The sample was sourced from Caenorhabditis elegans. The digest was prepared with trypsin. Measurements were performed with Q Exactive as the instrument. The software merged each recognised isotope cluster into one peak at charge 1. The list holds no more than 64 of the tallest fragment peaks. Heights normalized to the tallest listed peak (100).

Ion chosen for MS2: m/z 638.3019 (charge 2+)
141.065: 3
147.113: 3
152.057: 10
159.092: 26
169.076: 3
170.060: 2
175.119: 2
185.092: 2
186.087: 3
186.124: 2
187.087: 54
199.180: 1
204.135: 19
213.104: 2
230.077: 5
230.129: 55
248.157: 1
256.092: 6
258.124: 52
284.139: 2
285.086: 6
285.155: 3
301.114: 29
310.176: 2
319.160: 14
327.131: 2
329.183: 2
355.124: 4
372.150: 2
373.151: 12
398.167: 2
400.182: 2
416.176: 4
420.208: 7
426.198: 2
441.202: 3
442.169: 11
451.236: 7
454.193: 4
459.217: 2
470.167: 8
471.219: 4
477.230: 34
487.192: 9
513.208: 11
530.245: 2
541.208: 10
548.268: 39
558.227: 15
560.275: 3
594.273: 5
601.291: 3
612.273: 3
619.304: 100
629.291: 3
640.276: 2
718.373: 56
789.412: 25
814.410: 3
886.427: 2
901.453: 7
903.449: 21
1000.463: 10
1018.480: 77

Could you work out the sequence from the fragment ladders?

The precursor m/z of 638.3019 at charge 2+ translates to a neutral mass of 1274.589 Da.

The y-ion series, read from the C-terminus, with a start of 19.018 (water plus a proton):
y1 147.113: +128.095 = K
y2 204.135: +57.022 = G
y3 319.160: +115.025 = D
y4 420.208: +101.048 = T
y5 477.230: +57.022 = G
y6 548.268: +71.038 = A
y7 619.304: +71.036 = A
y8 718.373: +99.069 = V
y9 789.412: +71.039 = A
y10 903.449: +114.037 = N
y11 1018.480: +115.031 = D
Interval from the last y ion to the full peptide (MH+): 257.12 = tentatively A + W, or E + Q, order unknown

b ions, from the N-terminus, starting at a proton (1.007):
b2 258.124: +257.117 = tentatively A + W, or E + Q, order unknown
b3 373.151: +115.027 = D
b4 487.192: +114.041 = N
b5 558.227: +71.035 = A

Putting the steps together: [gap 257.117]DNAVAAGTDGK. This is not a full sequence.

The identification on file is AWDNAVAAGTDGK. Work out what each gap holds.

257.117 = AW (calculated 257.116)
Peptide mass: 1274.589 Da (calculated).

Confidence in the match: 0.99
Explained peaks: 147.113 y1; 159.092 Imm-W; 186.087 internal-NA; 186.124 y2-H2O; 204.135 y2; 230.077 internal-DN; 230.129 a2; 258.124 b2; 285.155 internal-NAV; 301.114 internal-DNA; 319.160 y3; 373.151 b3; 400.182 internal-DNAV; 420.208 y4; 459.217 y5-H2O; 470.167 b4-NH3; 477.230 y5; 487.192 b4; 541.208 b5-NH3; 548.268 y6; 558.227 b5; 594.273 y12-NH3++; 601.291 y7-H2O; 619.304 y7; 629.291 prec-H2O++; 640.276 b6-NH3; 718.373 y8; 789.412 y9; 886.427 y10-NH3; 903.449 y10; 1000.463 y11-H2O; 1018.480 y11